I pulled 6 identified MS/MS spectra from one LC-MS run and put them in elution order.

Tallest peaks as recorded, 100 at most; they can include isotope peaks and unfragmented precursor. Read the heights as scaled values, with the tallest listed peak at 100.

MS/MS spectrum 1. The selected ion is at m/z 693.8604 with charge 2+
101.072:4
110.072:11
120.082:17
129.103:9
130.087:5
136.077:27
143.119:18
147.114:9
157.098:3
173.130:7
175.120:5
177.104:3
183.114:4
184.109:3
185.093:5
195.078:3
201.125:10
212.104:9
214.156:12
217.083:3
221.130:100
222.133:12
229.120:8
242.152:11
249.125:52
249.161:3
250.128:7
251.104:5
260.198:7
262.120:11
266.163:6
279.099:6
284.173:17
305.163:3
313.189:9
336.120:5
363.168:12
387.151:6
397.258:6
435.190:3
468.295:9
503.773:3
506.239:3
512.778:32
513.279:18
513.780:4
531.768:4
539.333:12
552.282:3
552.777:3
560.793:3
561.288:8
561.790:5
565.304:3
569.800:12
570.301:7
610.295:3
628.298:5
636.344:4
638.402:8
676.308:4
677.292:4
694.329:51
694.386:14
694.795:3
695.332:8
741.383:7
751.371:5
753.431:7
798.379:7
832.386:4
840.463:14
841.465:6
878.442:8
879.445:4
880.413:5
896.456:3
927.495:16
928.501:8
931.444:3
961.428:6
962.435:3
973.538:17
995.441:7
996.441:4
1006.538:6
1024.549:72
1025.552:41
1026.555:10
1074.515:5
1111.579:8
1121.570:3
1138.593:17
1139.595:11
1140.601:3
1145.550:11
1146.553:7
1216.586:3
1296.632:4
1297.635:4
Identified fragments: a2 221.130, y10 1024.549, b2 249.125, y10 M+1 1025.552, y10 2+ 512.778, y10 2+ M+1 513.279, y2 284.173, imm F 120.082, y11 1138.593, y9 927.495, y8 840.463, b3 363.168, y5 539.333, y11 2+ 569.800, a2 M+1 222.133, y11 M+1 1139.595, int(FN) 262.120, int(VAA) 242.152, imm H 110.072, y10 M+2 1026.555, int(NP) 212.104, y4 468.295, y1-H2O 129.103, y1 147.114, y6 638.402, y11-NH3 2+ 561.288, y9 M+1 928.501, y11 2+ M+1 570.301, b2 M+1 250.128, y7 753.431, y8 M+1 841.465, int(PSSD) 387.151, y3 397.258, y2-H2O 266.163, y10-H2O 1006.538, int(PS) 185.093, y11-NH3 2+ M+1 561.790, y1-NH3 130.087, y10 2+ M+2 513.780, y10-H2O 2+ 503.773, int(PS-CO) 157.098, int(NP-CO) 184.109, y11-H2O 2+ 560.793, y11-NH3 1121.570, y11 M+2 1140.601
Possible sequences: {"TFNPSSDVAALHK": "secure, 99%"}
Order taken from the database: T1-F2

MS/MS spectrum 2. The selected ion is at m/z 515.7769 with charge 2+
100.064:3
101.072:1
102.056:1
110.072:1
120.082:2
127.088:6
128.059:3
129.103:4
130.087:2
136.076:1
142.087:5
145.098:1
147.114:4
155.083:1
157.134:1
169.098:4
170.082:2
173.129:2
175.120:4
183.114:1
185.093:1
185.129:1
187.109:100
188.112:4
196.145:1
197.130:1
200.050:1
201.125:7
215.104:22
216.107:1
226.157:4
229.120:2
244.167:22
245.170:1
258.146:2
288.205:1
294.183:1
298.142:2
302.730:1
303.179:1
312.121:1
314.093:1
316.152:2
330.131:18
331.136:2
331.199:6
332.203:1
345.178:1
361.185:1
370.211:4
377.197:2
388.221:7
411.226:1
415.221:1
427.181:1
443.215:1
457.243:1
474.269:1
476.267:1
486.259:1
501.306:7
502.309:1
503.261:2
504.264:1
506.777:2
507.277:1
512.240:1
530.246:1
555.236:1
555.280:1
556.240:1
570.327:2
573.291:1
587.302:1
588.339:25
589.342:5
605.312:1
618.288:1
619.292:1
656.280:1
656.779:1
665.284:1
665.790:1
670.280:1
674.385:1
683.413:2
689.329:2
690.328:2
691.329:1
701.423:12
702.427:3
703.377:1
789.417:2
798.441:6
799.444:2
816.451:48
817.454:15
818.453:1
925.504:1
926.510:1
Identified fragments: a2 187.109, y8 816.451, y6 588.339, y2 244.167, b2 215.104, b3 330.131, y8 M+1 817.454, y7 701.423, y4 388.221, int(LS) 201.125, y5 501.306, y8-H2O 798.441, y3 331.199, y6 M+1 589.342, a2 M+1 188.112, y4-H2O 370.211, y1 147.114, y2-H2O 226.157, y1-H2O 129.103, y7 M+1 702.427, int(DL) 229.120, y8-H2O M+1 799.444, p-H2O 2+ 506.777, y6-H2O 570.327, int(DLS) 316.152, int(SLG) 258.146, int(LS-CO) 173.129, int(DLS-H2O) 298.142, y1-NH3 130.087, y7-H2O 683.413, b3 M+1 331.136, b3-H2O 312.121, y2 M+1 245.170, int(SLGS) 345.178, y8 M+2 818.453, b2 M+1 216.107, y5 M+1 502.309, b4 443.215, a4 415.221, int(LS-H2O) 183.114, p-H2O 2+ M+1 507.277, y3 M+1 332.203, int(SP) 185.093, b5 530.246, b5-H2O 512.240
Possible sequences: {"DVDLSLGSPK": "secure, 99%"}
Order taken from the database: D1-V2

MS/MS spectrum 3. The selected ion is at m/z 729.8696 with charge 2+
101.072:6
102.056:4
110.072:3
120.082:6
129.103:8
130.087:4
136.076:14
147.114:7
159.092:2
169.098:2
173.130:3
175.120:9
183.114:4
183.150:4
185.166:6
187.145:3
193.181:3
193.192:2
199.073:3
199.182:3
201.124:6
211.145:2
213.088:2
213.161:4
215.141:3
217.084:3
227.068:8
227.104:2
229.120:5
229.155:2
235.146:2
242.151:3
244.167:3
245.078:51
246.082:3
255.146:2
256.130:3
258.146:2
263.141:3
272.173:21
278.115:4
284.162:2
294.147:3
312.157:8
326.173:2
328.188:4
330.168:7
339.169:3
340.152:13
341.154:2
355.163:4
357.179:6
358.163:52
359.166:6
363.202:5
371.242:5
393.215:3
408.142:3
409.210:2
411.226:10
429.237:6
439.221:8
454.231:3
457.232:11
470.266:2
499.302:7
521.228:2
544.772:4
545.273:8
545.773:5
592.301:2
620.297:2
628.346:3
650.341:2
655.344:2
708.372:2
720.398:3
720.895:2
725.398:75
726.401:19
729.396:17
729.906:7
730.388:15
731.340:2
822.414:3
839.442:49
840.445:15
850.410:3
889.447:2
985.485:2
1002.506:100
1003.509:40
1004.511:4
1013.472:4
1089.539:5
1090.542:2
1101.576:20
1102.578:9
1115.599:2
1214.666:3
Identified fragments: y8 1002.506, y6 725.398, b3 358.163, b2 245.078, y7 839.442, y8 M+1 1003.509, y2 272.173, y9 1101.576, y6 M+1 726.401, y7 M+1 840.445, imm Y 136.076, b3-H2O 340.152, b4 457.232, y1 175.120, y9 M+1 1102.578, b2-H2O 227.068, b4-H2O 439.221, y4 499.302, a3 330.168, int(DL-CO) 201.124, a4 429.237, int(LV-CO) 185.166, imm Q 101.072, int(EQV) 357.179, b3 M+1 359.166, y3 371.242, y6 2+ 363.202, int(DL) 229.120, int(DLV) 328.188, y8 M+2 1004.511, a1 102.056, int(YN) 278.115, int(LV) 213.161, int(PEQ) 355.163, int(EQV-H2O) 339.169, a2 217.084, y7-NH3 822.414, y10 1214.666, b2 M+1 246.082, int(PEQV) 454.231, y5 628.346, int(VY) 263.141, int(VY-CO) 235.146, y8-NH3 985.485, a5 592.301, y2-NH3 255.146, int(PE) 227.104, y6-NH3 708.372, b3-H2O M+1 341.154, b5 620.297
Possible sequences: {"EDLVYNPEQVPR": "secure, 99%"}
Order taken from the database: E1-D2

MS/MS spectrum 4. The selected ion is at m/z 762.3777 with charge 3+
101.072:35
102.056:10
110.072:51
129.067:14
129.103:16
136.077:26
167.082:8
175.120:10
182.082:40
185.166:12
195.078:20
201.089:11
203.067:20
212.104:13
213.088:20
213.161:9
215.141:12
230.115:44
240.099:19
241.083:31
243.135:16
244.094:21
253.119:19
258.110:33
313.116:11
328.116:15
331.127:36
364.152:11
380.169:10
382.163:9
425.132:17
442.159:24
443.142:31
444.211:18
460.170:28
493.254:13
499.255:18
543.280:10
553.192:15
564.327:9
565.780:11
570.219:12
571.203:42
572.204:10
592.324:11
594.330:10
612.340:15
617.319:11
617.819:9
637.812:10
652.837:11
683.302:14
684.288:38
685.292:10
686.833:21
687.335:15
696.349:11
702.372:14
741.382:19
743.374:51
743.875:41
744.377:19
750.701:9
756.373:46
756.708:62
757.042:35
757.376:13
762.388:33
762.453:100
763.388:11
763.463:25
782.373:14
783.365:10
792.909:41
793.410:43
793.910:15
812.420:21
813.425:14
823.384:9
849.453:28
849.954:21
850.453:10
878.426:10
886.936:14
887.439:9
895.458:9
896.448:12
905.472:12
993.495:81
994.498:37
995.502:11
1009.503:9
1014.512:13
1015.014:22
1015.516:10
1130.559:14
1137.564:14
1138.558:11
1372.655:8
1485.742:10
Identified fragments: y9 993.495, p-H2O 3+ M+1 756.708, imm H 110.072, y13 2+ 743.374, p-H2O 3+ 756.373, a2 230.115, y14 2+ M+1 793.410, b5-NH3 571.203, y13 2+ M+1 743.875, y14 2+ 792.909, y1 182.082, b6-NH3 684.288, y9 M+1 994.498, int(SDQ) 331.127, a1 101.072, p-H2O 3+ M+2 757.042, b2 258.110, b2-NH3 241.083, b4-NH3 443.142, b4 460.170, y15 2+ 849.453, imm Y 136.077, b4-H2O 442.159, y18 2+ M+1 1015.014, y12 2+ 686.833, int(DQ) 244.094, y15 2+ M+1 849.954, int(SD) 203.067, y2 253.119, b2-H2O 240.099, y13 2+ M+2 744.377, int(SDQL) 444.211, int(PASDK) 499.255, int(IE) 243.135, y12 2+ M+1 687.335, int(PASDKI) 612.340, y14 2+ M+2 793.910, b3-NH3 328.116, y10 1130.559, b10-H2O 1137.564, b7-H2O 782.373, b6-H2O 683.302, b16-H2O 2+ 886.936, int(LNQH) 493.254, y18 2+ 1014.512, p-H2O 3+ M+3 757.376, int(LV-CO) 185.166, y8 896.448, int(IE-CO) 215.141, b5-H2O 570.219, int(SDQ-H2O) 313.116, int(EA) 201.089, y3-H2O 364.152, b10-H2O M+1 1138.558, y10 2+ 565.780, y9 M+2 995.502, imm E 102.056, int(NQH) 380.169, y13 1485.742, b11-H2O 2+ 637.812, b5-NH3 M+1 572.204, y8-H2O 878.426, b6-NH3 M+1 685.292, y15 2+ M+2 850.453, y18 2+ M+2 1015.516, int(LV) 213.161, b9-H2O 1009.503, b15-NH3 2+ 823.384, b8-H2O 895.458, y3 382.163, b16-H2O 2+ M+1 887.439, y12 1372.655
Possible sequences: {"QESDQLVLNQHPASDKIEAY": "secure, 99%"}
Order taken from the database: Q1-E2, S3-D4, N9-Q10, A13-I17

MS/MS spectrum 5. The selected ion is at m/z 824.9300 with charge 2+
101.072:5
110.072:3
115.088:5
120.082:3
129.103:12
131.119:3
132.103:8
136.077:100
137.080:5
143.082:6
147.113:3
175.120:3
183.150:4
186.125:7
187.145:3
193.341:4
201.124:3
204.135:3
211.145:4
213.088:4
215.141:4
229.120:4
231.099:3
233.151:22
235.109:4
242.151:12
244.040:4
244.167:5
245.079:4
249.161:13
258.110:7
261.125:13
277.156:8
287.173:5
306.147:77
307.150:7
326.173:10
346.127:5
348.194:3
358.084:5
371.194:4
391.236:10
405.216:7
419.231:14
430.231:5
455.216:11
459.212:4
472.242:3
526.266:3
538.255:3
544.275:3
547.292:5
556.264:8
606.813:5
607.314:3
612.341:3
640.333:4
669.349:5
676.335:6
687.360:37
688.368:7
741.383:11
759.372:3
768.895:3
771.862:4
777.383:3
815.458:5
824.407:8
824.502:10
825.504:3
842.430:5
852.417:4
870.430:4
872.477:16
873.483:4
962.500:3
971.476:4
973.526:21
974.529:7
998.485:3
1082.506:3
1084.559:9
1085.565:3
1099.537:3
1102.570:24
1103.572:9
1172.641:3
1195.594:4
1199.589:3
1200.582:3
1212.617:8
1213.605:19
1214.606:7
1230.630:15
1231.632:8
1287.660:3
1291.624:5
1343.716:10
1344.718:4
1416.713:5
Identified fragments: imm Y 136.077, b3 306.147, y6 687.360, y10 1102.570, y2 233.151, y9 973.526, y11-NH3 1213.605, y8 872.477, y11 1230.630, b4 419.231, int(YL-CO) 249.161, int(LQ) 242.151, int(PLDE) 455.216, a4 391.236, int(PLD) 326.173, y12 1343.716, y10-H2O 1084.559, y10 M+1 1103.572, y11-H2O 1212.617, int(YL) 277.156, y11 M+1 1231.632, int(PLDET) 556.264, y1 132.103, y6 M+1 688.368, y9 M+1 974.529, b3 M+1 307.150, int(QE) 258.110, int(YLQ) 405.216, int(GK) 186.125, y11-NH3 M+1 1214.606, b6 676.335, b2 143.082, imm Y M+1 137.080, imm Q 101.072, y6-H2O 669.349, int(TGK) 287.173, a2 115.088, y7 815.458, b13 1416.713, y11-H2O 2+ 606.813, b5 547.292, int(DET) 346.127, y12 M+1 1344.718, int(LQE) 371.194, y2-H2O 215.141, int(DE) 245.079, int(ET-H2O) 213.088, y8 M+1 873.483, int(PL-CO) 183.150, int(LD) 229.120, int(PL) 211.145, int(AY) 235.109, y4-H2O 459.212, b12 1287.660, int(AYL) 348.194, b9 962.500, b7 777.383, y11-H2O 2+ M+1 607.314, y10-H2O M+1 1085.565, int(LD-CO) 201.124, int(ET) 231.099, b11 1172.641, int(LQET) 472.242
Possible sequences: {"AAYLQETGKPLDETL": "secure, 99%"}
Order taken from the database: P10-L11

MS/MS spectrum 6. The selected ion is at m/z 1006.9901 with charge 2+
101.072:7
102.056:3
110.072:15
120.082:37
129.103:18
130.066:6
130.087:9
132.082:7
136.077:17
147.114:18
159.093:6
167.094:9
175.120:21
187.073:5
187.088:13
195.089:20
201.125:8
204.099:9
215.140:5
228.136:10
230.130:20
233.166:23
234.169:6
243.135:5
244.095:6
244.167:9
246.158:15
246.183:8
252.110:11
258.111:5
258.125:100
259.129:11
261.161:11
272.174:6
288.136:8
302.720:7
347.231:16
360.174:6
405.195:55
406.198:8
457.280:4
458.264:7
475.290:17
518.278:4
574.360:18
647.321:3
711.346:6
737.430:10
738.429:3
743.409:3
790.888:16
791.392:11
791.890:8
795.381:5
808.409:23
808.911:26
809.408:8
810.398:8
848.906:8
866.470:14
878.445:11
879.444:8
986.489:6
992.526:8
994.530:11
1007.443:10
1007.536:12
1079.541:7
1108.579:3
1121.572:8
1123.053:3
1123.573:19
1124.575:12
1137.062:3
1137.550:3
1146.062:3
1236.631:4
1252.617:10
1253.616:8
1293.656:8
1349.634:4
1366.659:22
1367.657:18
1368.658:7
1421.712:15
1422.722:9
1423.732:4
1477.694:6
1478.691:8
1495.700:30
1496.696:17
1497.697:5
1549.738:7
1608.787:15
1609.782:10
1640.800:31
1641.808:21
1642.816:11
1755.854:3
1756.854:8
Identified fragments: b2 258.125, b3 405.195, imm F 120.082, y12 1495.700, int(FI-CO) 233.166, y11 1366.659, a2 230.130, y9 1123.573, y1 147.114, y1-H2O 129.103, y5 574.360, y11 M+1 1367.657, y12 M+1 1496.696, y4 475.290, imm Y 136.077, y3 347.231, y13 1608.787, y7 866.470, y9 M+1 1124.575, b2 M+1 259.129, int(FI) 261.161, y8 994.530, y6 737.430, y10 1252.617, y13 M+1 1609.782, int(VQ) 228.136, y1-NH3 130.087, b3 M+1 406.198, y12-H2O M+1 1478.691, y2 246.183, int(TV) 201.125, y10 M+1 1253.616, y4-NH3 458.264, y11 M+2 1368.658, imm Q 101.072, y12-H2O 1477.694, int(EN) 244.095, imm W 159.093, int(FI-CO) M+1 234.169, y12 M+2 1497.697, int(IE-CO) 215.140, int(IE) 243.135, int(EQ) 258.111, b4 518.278, y4-H2O 457.280, y11-NH3 1349.634, y14 1755.854, b5 647.321, y6 M+1 738.429, imm E 102.056
Possible sequences: {"AWFIENEEQEYVQTVK": "secure, 99%"}
Order taken from the database: A1-W2

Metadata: Sample origin: Homo sapiens. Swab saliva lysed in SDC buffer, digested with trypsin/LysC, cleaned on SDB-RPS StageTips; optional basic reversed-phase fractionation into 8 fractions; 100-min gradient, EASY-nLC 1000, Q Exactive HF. Conditions of this sample: material: saliva; clinical group: healthy; fraction: 2. Method used for fragmentation: HCD.